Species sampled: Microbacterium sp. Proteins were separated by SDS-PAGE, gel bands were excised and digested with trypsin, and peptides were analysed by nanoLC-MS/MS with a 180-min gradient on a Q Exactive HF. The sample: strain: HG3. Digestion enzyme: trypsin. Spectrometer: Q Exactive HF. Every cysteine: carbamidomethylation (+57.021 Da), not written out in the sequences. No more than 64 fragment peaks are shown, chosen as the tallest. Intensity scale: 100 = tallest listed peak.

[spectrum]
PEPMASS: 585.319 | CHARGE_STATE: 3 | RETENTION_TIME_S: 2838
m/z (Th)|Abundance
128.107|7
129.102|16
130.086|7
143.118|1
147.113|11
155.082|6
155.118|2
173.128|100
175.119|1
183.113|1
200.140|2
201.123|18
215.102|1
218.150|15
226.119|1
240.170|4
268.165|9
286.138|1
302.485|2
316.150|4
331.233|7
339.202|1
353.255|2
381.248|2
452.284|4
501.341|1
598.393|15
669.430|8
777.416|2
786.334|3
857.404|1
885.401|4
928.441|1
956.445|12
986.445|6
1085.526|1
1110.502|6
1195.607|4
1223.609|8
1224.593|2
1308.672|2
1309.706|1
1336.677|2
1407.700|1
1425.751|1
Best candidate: TVDLDRDNGVAPGIIAK
Confidence in the match: 0.99
Molecular formula: C75H128N22O26; Share of listed intensity explained: 78%; Backbone bonds with an ion: 9 of 16; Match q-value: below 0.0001
Annotation: y1-H2O (129.10); y1-NH3 (130.09); y1 (147.11); PG internal (155.08); a2 (173.13); b2-H2O (183.11); y2-H2O (200.14); b2 (201.12); VD internal (215.10); y2 (218.15); APG internal (226.12); VAP internal (268.17); b3 (316.15); y3 (331.23); APGI internal (339.20); PGII internal (381.25); PGIIA internal (452.28); y5 (501.34); y6 (598.39); y7 (669.43); y15++ (777.42); b9 (986.45); b10 (1085.53)